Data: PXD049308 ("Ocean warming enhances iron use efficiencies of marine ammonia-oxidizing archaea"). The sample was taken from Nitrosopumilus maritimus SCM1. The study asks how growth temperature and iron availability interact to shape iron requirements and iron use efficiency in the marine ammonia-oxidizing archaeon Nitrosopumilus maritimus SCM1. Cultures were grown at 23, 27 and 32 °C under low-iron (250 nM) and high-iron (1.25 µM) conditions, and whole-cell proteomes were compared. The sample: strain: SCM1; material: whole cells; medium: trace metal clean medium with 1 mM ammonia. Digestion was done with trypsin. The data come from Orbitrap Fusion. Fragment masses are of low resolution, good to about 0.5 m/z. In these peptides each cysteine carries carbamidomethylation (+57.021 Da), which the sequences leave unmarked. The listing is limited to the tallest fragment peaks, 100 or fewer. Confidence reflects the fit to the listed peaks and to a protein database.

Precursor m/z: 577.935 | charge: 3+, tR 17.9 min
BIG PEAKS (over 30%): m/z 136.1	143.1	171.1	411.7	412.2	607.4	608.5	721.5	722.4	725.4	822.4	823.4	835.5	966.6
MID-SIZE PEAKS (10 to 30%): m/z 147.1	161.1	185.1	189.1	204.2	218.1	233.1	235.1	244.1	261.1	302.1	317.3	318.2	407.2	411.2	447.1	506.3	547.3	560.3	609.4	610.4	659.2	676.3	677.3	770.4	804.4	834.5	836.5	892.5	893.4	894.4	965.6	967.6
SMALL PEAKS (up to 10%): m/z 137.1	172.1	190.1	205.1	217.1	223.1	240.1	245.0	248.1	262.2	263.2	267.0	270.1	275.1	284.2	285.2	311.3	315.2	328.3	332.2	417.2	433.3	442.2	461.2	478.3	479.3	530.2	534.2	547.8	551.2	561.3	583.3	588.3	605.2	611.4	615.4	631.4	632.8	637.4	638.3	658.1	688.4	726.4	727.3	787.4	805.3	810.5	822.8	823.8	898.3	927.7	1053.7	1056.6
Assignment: AVVYNEYAPDDNYAK [0.98]
Modifications: none
Elemental formula: C78H110N18O27
Matched intensity: 33%
Bonds covered: 12 of 14
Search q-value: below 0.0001
From protein: Alcohol dehydrogenase zinc-binding domain protein (Nmar_1622, A9A640)
Neutral mass: 1730.783 Da
Annotation: 822.4 (y7); 136.1 (immonium Y); 411.7 (y7++); 725.4 (y6); 171.1 (b2); 143.1 (a2); 893.4 (y8); 676.3 (b6 or b12++); 610.4 (y5); 147.1 (y1); 659.2 (b6-NH3); 547.3 (b5); 894.4 (y8 isotope); 892.5 (b8-H2O); 218.1 (y2); 248.1 (y4++); 270.1 (b3); 478.3 (y4-NH3); 726.4 (y6 isotope); 1056.6 (y9); 433.3 (b4); 611.4 (y5 isotope)